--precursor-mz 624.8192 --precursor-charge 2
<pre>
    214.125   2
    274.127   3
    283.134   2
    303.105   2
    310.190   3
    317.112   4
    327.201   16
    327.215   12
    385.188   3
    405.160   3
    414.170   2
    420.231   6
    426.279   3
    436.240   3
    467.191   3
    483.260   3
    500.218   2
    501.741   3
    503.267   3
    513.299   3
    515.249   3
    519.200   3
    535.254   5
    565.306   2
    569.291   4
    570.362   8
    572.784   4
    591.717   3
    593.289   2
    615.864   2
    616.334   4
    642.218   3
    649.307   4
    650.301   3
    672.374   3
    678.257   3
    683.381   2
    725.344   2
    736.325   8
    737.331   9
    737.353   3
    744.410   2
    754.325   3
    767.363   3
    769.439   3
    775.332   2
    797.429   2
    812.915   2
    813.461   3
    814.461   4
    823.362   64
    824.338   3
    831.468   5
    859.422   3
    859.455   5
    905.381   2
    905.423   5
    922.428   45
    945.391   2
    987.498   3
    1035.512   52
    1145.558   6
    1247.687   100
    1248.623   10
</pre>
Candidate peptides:
- NVLVSSNDC(pam)VK: 99%
Mods: propionamide on C9 | Elemental formula: C51H89N15O19S | Precursor mass error: +4.7 ppm | Matched intensity: 44% | Bond coverage: 7 of 10 | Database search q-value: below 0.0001 | Protein match: Focal adhesion kinase 1 (PTK2, Q05397) | Protein positions: 551-561 | Species: Homo sapiens | Measured neutral mass: 1247.624 Da | Residues the ladder does not order: N1-V2, C9-K11
Annotation: b3+ (327.201); y3+ (420.231); b4+ (426.279); b5+ (513.299); y4+ (535.254); y5+ (649.307); y6+ (736.325); y7+ (823.362); y8+ (922.428); y9+ (1035.512); p+ (1248.623)

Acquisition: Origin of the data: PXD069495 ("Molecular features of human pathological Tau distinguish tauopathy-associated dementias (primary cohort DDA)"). In terms of species, the sample is from Homo sapiens. Conditions of this sample: material: cerebral cortex; clinical group: Alzheimer disease; extract: sarkosyl-insoluble fraction. Cleaved with trypsin. Instrument for these spectra: timsTOF Pro.